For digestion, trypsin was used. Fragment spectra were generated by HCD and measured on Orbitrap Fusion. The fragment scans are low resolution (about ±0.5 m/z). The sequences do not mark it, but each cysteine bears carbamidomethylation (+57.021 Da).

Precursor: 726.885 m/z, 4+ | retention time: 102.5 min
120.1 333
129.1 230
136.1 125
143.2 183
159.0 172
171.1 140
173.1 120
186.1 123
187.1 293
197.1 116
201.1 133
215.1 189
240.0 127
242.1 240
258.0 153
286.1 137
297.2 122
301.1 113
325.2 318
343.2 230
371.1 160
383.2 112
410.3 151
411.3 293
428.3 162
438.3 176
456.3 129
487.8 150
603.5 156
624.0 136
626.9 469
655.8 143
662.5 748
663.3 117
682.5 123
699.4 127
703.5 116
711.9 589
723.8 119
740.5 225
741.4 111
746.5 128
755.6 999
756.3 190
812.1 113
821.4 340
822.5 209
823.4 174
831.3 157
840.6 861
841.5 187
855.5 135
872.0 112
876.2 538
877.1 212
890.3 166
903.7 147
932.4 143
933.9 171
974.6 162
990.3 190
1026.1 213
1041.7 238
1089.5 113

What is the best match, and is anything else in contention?
GALTLGENVADLAGLSVAYDAYHASLKGK - 0.99

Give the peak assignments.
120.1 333 unknown
129.1 230 b2
136.1 125 imm(Y)
143.2 183 unknown
159.0 172 unknown
171.1 140 unknown
173.1 120 unknown
186.1 123 y2-H2O
187.1 293 y2-NH3
197.1 116 unknown
201.1 133 unknown
215.1 189 unknown
240.0 127 unknown
242.1 240 b3
258.0 153 unknown
286.1 137 unknown
297.2 122 unknown
301.1 113 unknown
325.2 318 b4-H2O
343.2 230 b4
371.1 160 unknown
383.2 112 unknown
410.3 151 unknown
411.3 293 unknown
428.3 162 unknown
438.3 176 b5-H2O
456.3 129 b5
487.8 150 y9++
603.5 156 y6
624.0 136 unknown
626.9 469 y11++
655.8 143 unknown
662.5 748 y12++
663.3 117 unknown
682.5 123 unknown
699.4 127 unknown
703.5 116 unknown
711.9 589 y13++
723.8 119 unknown
740.5 225 y7
741.4 111 y7 isotope
746.5 128 unknown
755.6 999 y14++
756.3 190 b8
812.1 113 y15++
821.4 340 unknown
822.5 209 unknown
823.4 174 unknown
831.3 157 unknown
840.6 861 y16++
841.5 187 unknown
855.5 135 b9
872.0 112 unknown
876.2 538 y17++
877.1 212 unknown
890.3 166 unknown
903.7 147 unknown
932.4 143 y18++
933.9 171 unknown
974.6 162 y9
990.3 190 y19++
1026.1 213 unknown
1041.7 238 unknown
1089.5 113 y10

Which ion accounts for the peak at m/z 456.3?
m/z 456.3: b5, the first 5 residues (GALTL), charge 1+.

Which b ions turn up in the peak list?
b2, b3, b4, b5, b8 and b9.